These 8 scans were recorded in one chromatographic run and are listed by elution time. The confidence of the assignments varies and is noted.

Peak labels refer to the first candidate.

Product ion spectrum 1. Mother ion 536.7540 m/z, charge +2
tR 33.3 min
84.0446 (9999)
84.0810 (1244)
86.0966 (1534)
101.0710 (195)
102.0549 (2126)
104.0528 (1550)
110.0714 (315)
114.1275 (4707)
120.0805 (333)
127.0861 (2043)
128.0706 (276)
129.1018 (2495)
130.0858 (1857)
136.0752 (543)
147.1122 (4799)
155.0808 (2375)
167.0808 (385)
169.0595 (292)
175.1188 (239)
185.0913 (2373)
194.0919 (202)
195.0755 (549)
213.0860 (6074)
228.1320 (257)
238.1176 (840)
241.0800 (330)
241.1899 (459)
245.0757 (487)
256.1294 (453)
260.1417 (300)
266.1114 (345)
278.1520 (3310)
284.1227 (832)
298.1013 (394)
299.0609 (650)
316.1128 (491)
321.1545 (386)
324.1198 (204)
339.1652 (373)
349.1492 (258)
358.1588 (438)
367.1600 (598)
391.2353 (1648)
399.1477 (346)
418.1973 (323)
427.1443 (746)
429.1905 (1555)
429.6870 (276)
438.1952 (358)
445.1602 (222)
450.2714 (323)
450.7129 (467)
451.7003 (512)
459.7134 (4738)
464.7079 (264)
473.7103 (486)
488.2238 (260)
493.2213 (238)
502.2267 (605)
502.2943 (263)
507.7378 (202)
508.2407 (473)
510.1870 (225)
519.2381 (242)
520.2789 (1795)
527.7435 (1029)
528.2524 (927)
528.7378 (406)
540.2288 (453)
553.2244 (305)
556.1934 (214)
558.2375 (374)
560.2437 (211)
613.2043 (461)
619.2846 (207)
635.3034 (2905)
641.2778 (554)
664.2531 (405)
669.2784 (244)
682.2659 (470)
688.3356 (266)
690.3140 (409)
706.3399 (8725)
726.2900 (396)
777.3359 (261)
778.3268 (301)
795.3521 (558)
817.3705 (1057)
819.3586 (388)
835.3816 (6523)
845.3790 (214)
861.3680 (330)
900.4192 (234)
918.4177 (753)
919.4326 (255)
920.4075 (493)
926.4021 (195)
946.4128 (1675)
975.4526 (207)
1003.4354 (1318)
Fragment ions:
  147.1122 y1 +K
  278.1520 y2 +M
  391.2353 y3 +L
  520.2789 y4 +E
  635.3034 y5 +D
  706.3399 y6 +A
  835.3816 y7 +E
  418.1973 y7++
  918.4177 y8 +T(-18.01)
  459.7134 y8++
  508.2407 y9++ +P
  155.0808 b2 +GP
  238.1176 b3 +T(-18.01)
  367.1600 b4 +E
  438.1952 b5 +A
  553.2244 b6 +D
  682.2659 b7 +E
  795.3521 b8 +L
  129.1018 y1-H2O
  130.0858 y1-NH3
  260.1417 y2-H2O
  688.3356 y6-H2O
  817.3705 y7-H2O
  450.7129 y8-H2O++
  349.1492 b4-H2O
  664.2531 b7-H2O
  777.3359 b8-H2O
  127.0861 a2
  339.1652 a4
  527.7435 precursor-H2O++
  185.0913 T(-18.01)E-CO internal
  195.0755 T(-18.01)E-H2O internal
  213.0860 T(-18.01)E internal
  245.0757 DE internal
  266.1114 T(-18.01)EA-H2O internal
  284.1227 T(-18.01)EA internal
  298.1013 EAD-H2O internal
  316.1128 EAD internal
  358.1588 DEL internal
  399.1477 T(-18.01)EAD internal
  84.0446 imm E-H2O
  84.0810 imm K-NH3
  86.0966 imm L/I
  102.0549 imm E
  104.0528 imm M
Candidate: GPT(-18.01)EADELMK
Probability: 0.80
Alternative assignments: GPTE(-18.01)ADELMK (0.10)
Positional isomers that this scan does not fully resolve.
Taxon: Homo sapiens

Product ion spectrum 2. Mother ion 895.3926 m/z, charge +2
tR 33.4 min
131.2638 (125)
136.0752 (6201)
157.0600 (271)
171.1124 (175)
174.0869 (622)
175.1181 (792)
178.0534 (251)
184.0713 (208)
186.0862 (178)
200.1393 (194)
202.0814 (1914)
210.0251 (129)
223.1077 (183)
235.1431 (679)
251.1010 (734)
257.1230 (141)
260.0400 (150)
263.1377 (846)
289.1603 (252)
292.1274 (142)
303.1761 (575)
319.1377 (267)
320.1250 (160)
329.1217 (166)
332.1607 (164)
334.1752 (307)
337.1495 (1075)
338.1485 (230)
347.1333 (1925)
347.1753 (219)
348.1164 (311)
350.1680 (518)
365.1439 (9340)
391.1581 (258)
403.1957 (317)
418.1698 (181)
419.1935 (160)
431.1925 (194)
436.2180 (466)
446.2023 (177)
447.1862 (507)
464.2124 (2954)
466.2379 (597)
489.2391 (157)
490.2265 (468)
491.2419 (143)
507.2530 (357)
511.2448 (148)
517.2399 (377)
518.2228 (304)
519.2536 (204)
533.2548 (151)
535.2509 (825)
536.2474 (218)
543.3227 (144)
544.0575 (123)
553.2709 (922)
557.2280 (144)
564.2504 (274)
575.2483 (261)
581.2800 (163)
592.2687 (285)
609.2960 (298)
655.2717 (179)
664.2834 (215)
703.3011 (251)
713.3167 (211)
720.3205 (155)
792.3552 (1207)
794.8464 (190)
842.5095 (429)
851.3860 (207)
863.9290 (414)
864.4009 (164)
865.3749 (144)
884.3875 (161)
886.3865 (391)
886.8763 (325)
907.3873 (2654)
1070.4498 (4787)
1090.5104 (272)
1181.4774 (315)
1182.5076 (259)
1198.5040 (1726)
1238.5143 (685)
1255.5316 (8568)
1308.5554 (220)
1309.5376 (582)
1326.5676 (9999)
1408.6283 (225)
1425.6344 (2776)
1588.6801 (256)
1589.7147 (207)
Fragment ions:
  175.1181 y1 +R
  303.1761 y2 +Q
  466.2379 y3 +Y
  553.2709 y4 +S
  792.3552 y7 +D(-18.01)AA
  907.3873 y8 +D
  1070.4498 y9 +Y
  1198.5040 y10 +Q
  1255.5316 y11 +G
  1326.5676 y12 +A
  1425.6344 y13 +V
  713.3167 y13++
  1588.6801 y14 +Y
  794.8464 y14++
  202.0814 b2 +NS
  365.1439 b3 +Y
  464.2124 b4 +V
  535.2509 b5 +A
  592.2687 b6 +G
  720.3205 b7 +Q
  536.2474 y4-NH3
  1181.4774 y10-NH3
  1238.5143 y11-NH3
  1308.5554 y12-H2O
  1309.5376 y12-NH3
  655.2717 y12-NH3++
  184.0713 b2-H2O
  347.1333 b3-H2O
  348.1164 b3-NH3
  446.2023 b4-H2O
  447.1862 b4-NH3
  517.2399 b5-H2O
  518.2228 b5-NH3
  575.2483 b6-NH3
  703.3011 b7-NH3
  865.3749 b8-H2O
  174.0869 a2
  337.1495 a3
  436.2180 a4
  507.2530 a5
  886.3865 precursor-H2O++
  886.8763 precursor-NH3++
  171.1124 VA internal
  186.0862 GQ internal
  223.1077 SY-CO internal
  235.1431 YV-CO internal
  251.1010 SY internal
  257.1230 AGQ internal
  263.1377 YV internal
  292.1274 QY internal
  332.1607 SYV-H2O internal
  334.1752 YVA internal
  350.1680 SYV internal
  136.0752 imm Y
Candidate: NSYVAGQYDD(-18.01)AASYQR
Probability: 0.85
Mods: dehydration on D10 | Calculated mass: 1788.7703 Da | Error: +0.2 ppm | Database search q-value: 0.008 | Taxon: Homo sapiens

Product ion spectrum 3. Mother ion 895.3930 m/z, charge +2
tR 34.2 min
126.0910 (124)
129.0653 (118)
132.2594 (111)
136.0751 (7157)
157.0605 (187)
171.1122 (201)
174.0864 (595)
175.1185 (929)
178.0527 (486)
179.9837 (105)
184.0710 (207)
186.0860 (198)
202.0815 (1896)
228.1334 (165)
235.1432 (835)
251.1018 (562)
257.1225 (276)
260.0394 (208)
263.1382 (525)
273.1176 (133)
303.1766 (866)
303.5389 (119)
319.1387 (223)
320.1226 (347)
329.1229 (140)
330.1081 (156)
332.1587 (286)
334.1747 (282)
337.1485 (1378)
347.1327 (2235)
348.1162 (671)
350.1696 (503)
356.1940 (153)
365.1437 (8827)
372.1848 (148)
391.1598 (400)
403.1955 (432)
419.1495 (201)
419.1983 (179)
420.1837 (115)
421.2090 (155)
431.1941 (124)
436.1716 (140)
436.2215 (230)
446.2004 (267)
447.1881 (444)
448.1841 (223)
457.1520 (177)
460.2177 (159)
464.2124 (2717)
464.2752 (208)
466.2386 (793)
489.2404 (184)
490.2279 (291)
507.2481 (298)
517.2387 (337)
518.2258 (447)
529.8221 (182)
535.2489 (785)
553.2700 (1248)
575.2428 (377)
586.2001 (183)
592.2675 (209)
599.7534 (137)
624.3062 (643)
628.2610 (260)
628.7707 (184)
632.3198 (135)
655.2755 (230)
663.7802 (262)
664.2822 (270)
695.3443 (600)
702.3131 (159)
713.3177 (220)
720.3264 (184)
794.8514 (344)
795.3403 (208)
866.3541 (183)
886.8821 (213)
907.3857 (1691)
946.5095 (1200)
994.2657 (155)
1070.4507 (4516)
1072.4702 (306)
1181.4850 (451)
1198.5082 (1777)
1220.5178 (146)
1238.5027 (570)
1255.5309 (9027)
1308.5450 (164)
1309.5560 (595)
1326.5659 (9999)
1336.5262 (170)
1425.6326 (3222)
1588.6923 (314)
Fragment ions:
  175.1185 y1 +R
  303.1766 y2 +Q
  466.2386 y3 +Y
  553.2700 y4 +S
  624.3062 y5 +A
  695.3443 y6 +A
  907.3857 y8 +D(-18.01)D
  1070.4507 y9 +Y
  1198.5082 y10 +Q
  599.7534 y10++
  1255.5309 y11 +G
  628.2610 y11++
  1326.5659 y12 +A
  663.7802 y12++
  1425.6326 y13 +V
  713.3177 y13++
  1588.6923 y14 +Y
  794.8514 y14++
  202.0815 b2 +NS
  365.1437 b3 +Y
  464.2124 b4 +V
  535.2489 b5 +A
  592.2675 b6 +G
  720.3264 b7 +Q
  1181.4850 y10-NH3
  1238.5027 y11-NH3
  1308.5450 y12-H2O
  655.2755 y12-NH3++
  184.0710 b2-H2O
  347.1327 b3-H2O
  348.1162 b3-NH3
  446.2004 b4-H2O
  447.1881 b4-NH3
  517.2387 b5-H2O
  518.2258 b5-NH3
  575.2428 b6-NH3
  702.3131 b7-H2O
  174.0864 a2
  337.1485 a3
  886.8821 precursor-NH3++
  129.0653 AG internal
  171.1122 VA internal
  186.0860 GQ internal
  228.1334 VAG internal
  235.1432 YV-CO internal
  251.1018 SY internal
  257.1225 AGQ internal
  263.1382 YV internal
  332.1587 SYV-H2O internal
  334.1747 YVA internal
  350.1696 SYV internal
  356.1940 VAGQ internal
  420.1837 AGQY internal
  421.2090 SYVA internal
  136.0751 imm Y
  664.2822 y12++ isotope
Candidate: NSYVAGQYD(-18.01)DAASYQR
Probability: 0.45
Alternative assignments: NSYVAGQYDD(-18.01)AASYQR (0.45)
Positional isomers that this scan does not fully resolve.
Taxon: Homo sapiens

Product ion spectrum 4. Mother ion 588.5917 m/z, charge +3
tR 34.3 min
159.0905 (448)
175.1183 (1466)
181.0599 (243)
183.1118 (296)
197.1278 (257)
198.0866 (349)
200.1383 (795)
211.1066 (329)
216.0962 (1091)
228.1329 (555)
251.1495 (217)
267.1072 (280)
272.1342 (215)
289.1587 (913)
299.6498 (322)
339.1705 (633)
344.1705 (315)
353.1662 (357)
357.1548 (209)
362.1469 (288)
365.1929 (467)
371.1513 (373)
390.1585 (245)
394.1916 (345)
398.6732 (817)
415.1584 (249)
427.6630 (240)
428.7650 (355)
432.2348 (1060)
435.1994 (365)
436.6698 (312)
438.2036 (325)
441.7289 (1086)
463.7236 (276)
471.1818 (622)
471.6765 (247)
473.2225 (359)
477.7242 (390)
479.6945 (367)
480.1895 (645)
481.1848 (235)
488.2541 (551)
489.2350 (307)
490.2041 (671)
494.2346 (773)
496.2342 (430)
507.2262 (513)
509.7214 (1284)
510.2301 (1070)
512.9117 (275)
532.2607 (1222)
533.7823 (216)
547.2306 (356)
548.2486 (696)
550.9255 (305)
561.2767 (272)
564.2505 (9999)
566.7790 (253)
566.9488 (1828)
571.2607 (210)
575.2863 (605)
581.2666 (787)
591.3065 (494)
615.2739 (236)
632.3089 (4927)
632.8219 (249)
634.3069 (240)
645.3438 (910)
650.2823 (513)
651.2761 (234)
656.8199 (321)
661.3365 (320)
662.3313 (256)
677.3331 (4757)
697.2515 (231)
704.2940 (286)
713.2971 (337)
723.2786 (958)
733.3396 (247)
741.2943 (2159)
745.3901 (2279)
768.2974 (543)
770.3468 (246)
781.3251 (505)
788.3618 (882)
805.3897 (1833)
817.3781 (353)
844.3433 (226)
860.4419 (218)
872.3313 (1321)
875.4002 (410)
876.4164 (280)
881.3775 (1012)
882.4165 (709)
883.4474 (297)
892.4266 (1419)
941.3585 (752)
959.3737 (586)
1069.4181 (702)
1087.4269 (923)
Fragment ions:
  175.1183 y1 +R
  289.1587 y2 +N
  507.2262 y3 +W(+31.99)
  564.2505 y4 +G
  677.3331 y5 +I
  339.1705 y5++
  805.3897 y6 +Q
  892.4266 y7 +S
  228.1329 b2 +NI
  365.1929 b3 +H
  494.2346 b4 +E
  581.2666 b5 +S
  741.2943 b6 +C(+57.02)
  371.1513 b6++
  872.3313 b7 +M
  436.6698 b7++
  959.3737 b8 +S
  480.1895 b8++
  1087.4269 b9 +Q
  272.1342 y2-NH3
  490.2041 y3-NH3
  547.2306 y4-NH3
  788.3618 y6-NH3
  875.4002 y7-NH3
  438.2036 y7-NH3++
  211.1066 b2-NH3
  723.2786 b6-H2O
  362.1469 b6-H2O++
  427.6630 b7-H2O++
  941.3585 b8-H2O
  471.1818 b8-H2O++
  471.6765 b8-NH3++
  1069.4181 b9-H2O
  200.1383 a2
  713.2971 a6
  844.3433 a7
  198.0866 SQ-H2O internal
  216.0962 SQ internal
  251.1495 IH internal
  267.1072 HE internal
  159.0905 imm W
Candidate: NIHESC(+57.02)MSQIGW(+31.99)NR
Probability: 0.90
Mods: carbamidomethylation on C6 and dioxidation on W12 | Calculated mass: 1762.7515 Da | Error: +1.0 ppm | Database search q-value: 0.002 | Taxon: Homo sapiens

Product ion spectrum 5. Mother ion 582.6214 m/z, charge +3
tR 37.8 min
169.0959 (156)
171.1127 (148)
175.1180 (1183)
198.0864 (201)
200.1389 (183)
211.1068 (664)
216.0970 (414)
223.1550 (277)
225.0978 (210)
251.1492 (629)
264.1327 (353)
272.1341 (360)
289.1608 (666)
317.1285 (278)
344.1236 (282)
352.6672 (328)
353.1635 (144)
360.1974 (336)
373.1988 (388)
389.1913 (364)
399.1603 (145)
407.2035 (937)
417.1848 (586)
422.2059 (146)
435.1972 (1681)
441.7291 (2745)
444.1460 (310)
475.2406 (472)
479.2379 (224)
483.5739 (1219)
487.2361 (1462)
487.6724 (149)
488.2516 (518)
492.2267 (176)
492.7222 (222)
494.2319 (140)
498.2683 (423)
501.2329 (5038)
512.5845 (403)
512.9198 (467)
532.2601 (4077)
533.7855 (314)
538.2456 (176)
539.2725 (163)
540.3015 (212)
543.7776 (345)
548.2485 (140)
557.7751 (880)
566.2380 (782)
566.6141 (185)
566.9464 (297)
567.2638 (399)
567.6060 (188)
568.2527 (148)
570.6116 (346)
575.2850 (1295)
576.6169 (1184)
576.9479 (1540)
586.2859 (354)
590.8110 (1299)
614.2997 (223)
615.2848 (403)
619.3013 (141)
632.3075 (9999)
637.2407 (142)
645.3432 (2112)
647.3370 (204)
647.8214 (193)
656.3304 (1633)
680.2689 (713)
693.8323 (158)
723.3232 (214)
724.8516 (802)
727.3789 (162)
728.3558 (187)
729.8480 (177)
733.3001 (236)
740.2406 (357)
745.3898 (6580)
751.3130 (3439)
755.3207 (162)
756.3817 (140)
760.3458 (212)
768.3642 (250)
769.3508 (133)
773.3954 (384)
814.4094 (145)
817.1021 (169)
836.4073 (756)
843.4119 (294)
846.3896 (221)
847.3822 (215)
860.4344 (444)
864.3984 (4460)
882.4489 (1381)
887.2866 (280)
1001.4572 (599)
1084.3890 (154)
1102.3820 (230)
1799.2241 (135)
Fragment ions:
  175.1180 y1 +R
  289.1608 y2 +N
  360.1974 y3 +A
  488.2516 y4 +Q
  575.2850 y5 +S
  632.3075 y6 +G
  745.3898 y7 +L
  373.1988 y7++
  882.4489 y8 +H
  441.7291 y8++
  498.2683 y9++ +L
  533.7855 y10++ +A
  590.8110 y11++ +N
  656.3304 y12++ +M
  724.8516 y13++ +H
  483.5739 y13+++
  768.3642 y14++ +S
  512.5845 y14+++
  211.1068 b2 +LN(-17.03)
  435.1972 b4 +SH
  566.2380 b5 +M
  680.2689 b6 +N
  751.3130 b7 +A
  864.3984 b8 +L
  1001.4572 b9 +H
  501.2329 b9++
  557.7751 b10++ +L
  586.2859 b11++ +G
  693.8323 b13++ +SQ
  272.1341 y2-NH3
  614.2997 y6-H2O
  615.2848 y6-NH3
  727.3789 y7-H2O
  728.3558 y7-NH3
  647.8214 y12-NH3++
  417.1848 b4-H2O
  733.3001 b7-H2O
  846.3896 b8-H2O
  847.3822 b8-NH3
  492.2267 b9-H2O++
  492.7222 b9-NH3++
  407.2035 a4
  723.3232 a7
  836.4073 a8
  576.6169 precursor-H2O+++
  576.9479 precursor-NH3+++
  171.1127 LG internal
  198.0864 SQ-H2O internal
  216.0970 SQ internal
  223.1550 LH-CO internal
  225.0978 SH internal
  251.1492 LH internal
  317.1285 MNA internal
  512.9198 y14+++ isotope
Candidate: LN(-17.03)SHMNALHLGSQANR
Probability: 0.75

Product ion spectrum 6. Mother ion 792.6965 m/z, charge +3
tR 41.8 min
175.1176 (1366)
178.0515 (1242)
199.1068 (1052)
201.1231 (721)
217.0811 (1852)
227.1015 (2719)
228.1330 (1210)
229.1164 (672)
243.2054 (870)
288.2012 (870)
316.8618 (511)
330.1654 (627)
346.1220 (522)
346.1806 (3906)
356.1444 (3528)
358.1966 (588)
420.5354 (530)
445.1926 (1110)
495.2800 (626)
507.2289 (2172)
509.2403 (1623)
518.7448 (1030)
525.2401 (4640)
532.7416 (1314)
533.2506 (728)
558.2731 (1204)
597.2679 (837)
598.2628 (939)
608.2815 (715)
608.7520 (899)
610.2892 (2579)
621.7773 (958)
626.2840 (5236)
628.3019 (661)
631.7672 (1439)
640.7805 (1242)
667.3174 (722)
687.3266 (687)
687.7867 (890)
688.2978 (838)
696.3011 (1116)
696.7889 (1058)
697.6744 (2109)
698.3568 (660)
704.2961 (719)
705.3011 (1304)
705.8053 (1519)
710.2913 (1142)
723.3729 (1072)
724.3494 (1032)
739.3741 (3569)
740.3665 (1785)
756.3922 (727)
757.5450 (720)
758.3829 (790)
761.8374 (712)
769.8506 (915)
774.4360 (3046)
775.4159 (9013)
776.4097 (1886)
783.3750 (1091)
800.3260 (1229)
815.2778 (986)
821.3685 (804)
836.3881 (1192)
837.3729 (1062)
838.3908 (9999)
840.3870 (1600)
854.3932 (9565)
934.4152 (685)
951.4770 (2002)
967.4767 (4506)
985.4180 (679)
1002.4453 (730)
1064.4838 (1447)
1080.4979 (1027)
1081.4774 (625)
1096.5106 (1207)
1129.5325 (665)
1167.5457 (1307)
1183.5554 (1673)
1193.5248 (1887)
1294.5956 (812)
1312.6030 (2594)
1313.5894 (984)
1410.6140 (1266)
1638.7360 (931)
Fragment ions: nothing assigned
Candidate: no peptide assigned

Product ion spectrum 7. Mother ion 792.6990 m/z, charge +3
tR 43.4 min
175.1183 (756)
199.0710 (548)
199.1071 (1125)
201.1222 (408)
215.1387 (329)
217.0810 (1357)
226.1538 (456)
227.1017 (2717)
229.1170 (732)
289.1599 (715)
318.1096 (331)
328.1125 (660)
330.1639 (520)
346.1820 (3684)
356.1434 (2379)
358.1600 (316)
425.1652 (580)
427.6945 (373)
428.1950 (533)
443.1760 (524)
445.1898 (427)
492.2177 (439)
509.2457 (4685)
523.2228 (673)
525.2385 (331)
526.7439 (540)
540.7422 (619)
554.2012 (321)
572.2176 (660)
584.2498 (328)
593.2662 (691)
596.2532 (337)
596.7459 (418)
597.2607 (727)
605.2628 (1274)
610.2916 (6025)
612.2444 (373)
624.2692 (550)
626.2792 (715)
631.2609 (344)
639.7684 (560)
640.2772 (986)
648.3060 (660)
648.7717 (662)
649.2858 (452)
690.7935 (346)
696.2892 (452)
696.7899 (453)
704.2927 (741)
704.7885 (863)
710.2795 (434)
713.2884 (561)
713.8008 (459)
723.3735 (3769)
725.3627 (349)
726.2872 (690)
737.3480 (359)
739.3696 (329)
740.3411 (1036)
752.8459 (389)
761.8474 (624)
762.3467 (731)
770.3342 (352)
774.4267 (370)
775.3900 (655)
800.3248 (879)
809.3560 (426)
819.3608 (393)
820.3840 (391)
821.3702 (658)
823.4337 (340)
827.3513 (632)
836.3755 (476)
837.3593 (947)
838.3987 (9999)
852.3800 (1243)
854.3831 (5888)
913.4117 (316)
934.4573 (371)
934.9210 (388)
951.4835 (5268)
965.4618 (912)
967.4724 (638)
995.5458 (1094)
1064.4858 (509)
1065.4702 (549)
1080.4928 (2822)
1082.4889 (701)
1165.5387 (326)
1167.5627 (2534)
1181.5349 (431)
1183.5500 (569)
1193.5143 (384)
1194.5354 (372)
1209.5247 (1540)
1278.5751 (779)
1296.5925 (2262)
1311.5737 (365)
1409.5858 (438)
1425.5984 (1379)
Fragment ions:
  175.1183 y1 +R
  289.1599 y2 +N
  346.1820 y3 +G
  509.2457 y4 +Y
  610.2916 y5 +T
  723.3735 y6 +L
  838.3987 y7 +D
  951.4835 y8 +L
  1167.5627 y10 +SE
  1296.5925 y11 +E
  761.8474 y13++ +PE
  226.1538 b2 +KP
  593.2662 b5 +GM(+31.99)F
  740.3411 b6 +F
  854.3831 b7 +N
  427.6945 b7++
  540.7422 b9++ +PE
  1209.5247 b10 +E
  605.2628 b10++
  648.7717 b11++ +S
  1425.5984 b12 +E
  827.3513 b14++ +LD
  492.2177 y4-NH3
  820.3840 y7-H2O
  821.3702 y7-NH3
  934.4573 y8-NH3
  1278.5751 y11-H2O
  752.8459 y13-H2O++
  428.1950 b4-H2O
  836.3755 b7-H2O
  837.3593 b7-NH3
  596.2532 b10-H2O++
  596.7459 b10-NH3++
  639.7684 b11-H2O++
  704.2927 b12-H2O++
  704.7885 b12-NH3++
  199.0710 ES-H2O internal
  199.1071 PE-CO internal
  201.1222 LD-CO internal
  215.1387 LT internal
  217.0810 ES internal
  227.1017 PE internal
  229.1170 LD internal
  318.1096 PGM(+31.99) internal
  330.1639 SEL internal
  356.1434 PEE internal
  358.1600 ELD internal
  443.1760 PEES internal
  445.1898 SELD internal
  572.2176 M(+31.99)FFN internal
  612.2444 PGM(+31.99)FF internal
  726.2872 PGM(+31.99)FFN internal
  762.3467 y13++ isotope
Candidate: KPGM(+31.99)FFNPEESELDLTYGNR
Probability: 0.85
Mods: dioxidation on M4 | Calculated mass: 2375.0740 Da | Error: +0.5 ppm | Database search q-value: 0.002 | Taxon: Homo sapiens

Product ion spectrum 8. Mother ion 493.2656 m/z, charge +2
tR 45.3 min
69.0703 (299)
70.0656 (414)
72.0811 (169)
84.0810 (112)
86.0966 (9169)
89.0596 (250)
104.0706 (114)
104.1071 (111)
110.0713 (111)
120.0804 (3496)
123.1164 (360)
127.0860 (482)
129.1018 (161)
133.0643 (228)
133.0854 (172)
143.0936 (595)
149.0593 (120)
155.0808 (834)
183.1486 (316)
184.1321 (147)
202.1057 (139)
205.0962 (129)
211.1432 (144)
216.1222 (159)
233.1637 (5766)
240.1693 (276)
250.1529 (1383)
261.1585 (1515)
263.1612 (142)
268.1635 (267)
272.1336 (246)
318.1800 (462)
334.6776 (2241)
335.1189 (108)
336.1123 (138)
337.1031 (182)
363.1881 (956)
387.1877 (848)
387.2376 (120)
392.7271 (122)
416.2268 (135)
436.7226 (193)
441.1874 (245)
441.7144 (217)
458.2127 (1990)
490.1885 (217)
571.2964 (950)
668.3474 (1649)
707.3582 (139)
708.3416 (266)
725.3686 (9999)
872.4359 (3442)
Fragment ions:
  272.1336 y2 +N(-17.03)R
  458.2127 y3 +W
  571.2964 y4 +I
  668.3474 y5 +P
  334.6776 y5++
  725.3686 y6 +G
  363.1881 y6++
  872.4359 y7 +F
  436.7226 y7++
  261.1585 b2 +IF
  318.1800 b3 +G
  441.1874 y3-NH3
  708.3416 y6-NH3
  233.1637 a2
  127.0860 GP-CO internal
  155.0808 GP internal
  183.1486 PI-CO internal
  205.0962 FG internal
  211.1432 PI internal
  268.1635 GPI internal
  70.0656 imm P
  86.0966 imm L/I
  120.0804 imm F
Candidate: IFGPIWN(-17.03)R
Probability: 0.70

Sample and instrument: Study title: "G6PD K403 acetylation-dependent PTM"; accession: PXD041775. Organism(s): Homo sapiens. Conditions of this sample: strain: HEK293T; material: immunoprecipitated Flag-tagged G6PD (gel band); extract: anti-Flag immunoprecipitation, in-gel tryptic digest. Digestion: trypsin. How were the spectra acquired? On Q Exactive, using HCD.